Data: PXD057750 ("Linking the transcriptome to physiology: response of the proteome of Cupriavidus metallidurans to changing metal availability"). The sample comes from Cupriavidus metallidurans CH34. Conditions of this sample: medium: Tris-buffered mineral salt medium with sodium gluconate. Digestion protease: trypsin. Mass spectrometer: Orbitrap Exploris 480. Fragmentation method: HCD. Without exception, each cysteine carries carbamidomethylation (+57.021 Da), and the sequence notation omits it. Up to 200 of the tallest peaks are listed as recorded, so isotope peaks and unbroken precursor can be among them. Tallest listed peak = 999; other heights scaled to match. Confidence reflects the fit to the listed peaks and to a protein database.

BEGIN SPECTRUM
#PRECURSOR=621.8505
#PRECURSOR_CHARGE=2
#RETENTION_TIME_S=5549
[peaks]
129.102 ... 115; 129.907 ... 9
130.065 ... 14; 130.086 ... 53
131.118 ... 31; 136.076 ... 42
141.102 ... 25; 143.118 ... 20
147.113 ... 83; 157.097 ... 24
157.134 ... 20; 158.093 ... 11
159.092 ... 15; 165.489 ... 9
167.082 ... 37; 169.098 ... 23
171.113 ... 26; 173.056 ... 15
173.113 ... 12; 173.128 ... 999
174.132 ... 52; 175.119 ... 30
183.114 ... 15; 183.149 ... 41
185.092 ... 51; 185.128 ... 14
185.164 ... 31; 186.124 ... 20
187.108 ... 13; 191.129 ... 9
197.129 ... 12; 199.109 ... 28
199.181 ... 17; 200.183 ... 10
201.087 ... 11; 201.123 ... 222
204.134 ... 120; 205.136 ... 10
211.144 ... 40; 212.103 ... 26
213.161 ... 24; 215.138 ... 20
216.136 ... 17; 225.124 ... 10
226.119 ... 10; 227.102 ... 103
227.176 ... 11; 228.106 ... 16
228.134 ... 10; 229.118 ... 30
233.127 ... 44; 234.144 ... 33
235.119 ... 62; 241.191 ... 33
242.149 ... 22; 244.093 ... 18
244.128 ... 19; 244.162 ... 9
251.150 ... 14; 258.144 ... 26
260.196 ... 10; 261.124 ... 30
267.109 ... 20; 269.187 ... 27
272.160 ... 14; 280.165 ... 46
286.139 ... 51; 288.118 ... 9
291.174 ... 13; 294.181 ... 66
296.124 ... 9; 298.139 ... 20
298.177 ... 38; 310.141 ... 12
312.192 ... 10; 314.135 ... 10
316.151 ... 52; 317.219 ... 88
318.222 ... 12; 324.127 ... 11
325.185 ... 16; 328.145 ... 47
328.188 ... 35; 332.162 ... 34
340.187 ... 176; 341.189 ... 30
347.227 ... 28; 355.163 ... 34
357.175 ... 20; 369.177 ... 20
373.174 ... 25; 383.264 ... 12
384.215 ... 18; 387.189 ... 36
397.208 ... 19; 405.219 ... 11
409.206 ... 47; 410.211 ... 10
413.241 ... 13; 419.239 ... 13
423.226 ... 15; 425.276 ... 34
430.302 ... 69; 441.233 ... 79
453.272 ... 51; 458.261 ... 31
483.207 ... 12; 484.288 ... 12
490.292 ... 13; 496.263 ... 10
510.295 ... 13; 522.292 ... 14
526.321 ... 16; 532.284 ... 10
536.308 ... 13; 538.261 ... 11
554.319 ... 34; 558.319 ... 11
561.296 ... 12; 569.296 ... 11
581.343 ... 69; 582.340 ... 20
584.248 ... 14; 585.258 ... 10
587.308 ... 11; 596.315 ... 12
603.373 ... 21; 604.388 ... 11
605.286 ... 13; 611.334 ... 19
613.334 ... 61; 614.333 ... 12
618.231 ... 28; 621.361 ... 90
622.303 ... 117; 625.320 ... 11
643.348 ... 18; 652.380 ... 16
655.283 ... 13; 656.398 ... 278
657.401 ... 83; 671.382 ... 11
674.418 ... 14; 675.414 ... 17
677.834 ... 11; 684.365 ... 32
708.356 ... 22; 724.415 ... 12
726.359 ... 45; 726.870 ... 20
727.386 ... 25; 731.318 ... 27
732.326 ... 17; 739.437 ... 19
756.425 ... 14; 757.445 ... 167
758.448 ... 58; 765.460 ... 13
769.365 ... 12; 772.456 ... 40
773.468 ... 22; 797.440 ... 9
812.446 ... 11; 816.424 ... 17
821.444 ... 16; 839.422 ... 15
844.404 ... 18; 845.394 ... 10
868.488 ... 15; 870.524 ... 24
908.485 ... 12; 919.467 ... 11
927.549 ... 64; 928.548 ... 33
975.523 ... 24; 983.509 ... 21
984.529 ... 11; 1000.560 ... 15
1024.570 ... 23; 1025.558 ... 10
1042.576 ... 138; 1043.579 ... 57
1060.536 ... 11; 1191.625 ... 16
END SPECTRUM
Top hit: SLDGLTPELIGK
Reliability: firm
Molecular formula: C55H95N13O19; Precursor mass error: -0.2 ppm; Intensity explained: 58%; Source protein: Transcription termination/antitermination protein NusA (nusA, Q1LLR5); Position in protein: 436-447; Organism: Cupriavidus metallidurans; Measured neutral mass: 1241.686 Da; Order not fixed by the main ion series: S1-L2, P7-E8
Ion assignments: y1 +K = 147.11, y2 +G = 204.13, y3 +I = 317.22, y4 +L = 430.30, y6 +PE = 656.40, y7 +T = 757.45, y8 +L = 870.52, y9 +G = 927.55, y10 +D = 1042.58, b2 +SL = 201.12, b3 +D = 316.15, b4 +G = 373.17, b6 +LT = 587.31, y1-H2O = 129.10, y1-NH3 = 130.09, y2-H2O = 186.12, y2-NH3 = 187.11, y7-H2O = 739.44, y10-H2O = 1024.57, y10-NH3 = 1025.56, b2-H2O = 183.11, b3-H2O = 298.14, b4-H2O = 355.16, b6-H2O = 569.30, a2 = 173.13, parent-NH3²⁺ = 613.33, int GL-CO = 143.12, int GL = 171.11, int DG = 173.06, int LT-H2O = 197.13, int TP = 199.11, int LI-CO = 199.18, int LT = 215.14, int PE = 227.10, int LI = 227.18, int LD = 229.12, int GLT = 272.16, int LDG = 286.14, int LTP-H2O = 294.18, int LTP = 312.19, int PEL = 340.19, int DGLT = 387.19, int ELIG = 413.24, int LTPE = 441.23, int PELI = 453.27, int PELIG = 510.30, a2+i = 174.13, y2+i = 205.14, int PE+i = 228.11, y3+i = 318.22, int PEL+i = 341.19, y6+i = 657.40, y7+i = 758.45, y9+i = 928.55, y10+i = 1043.58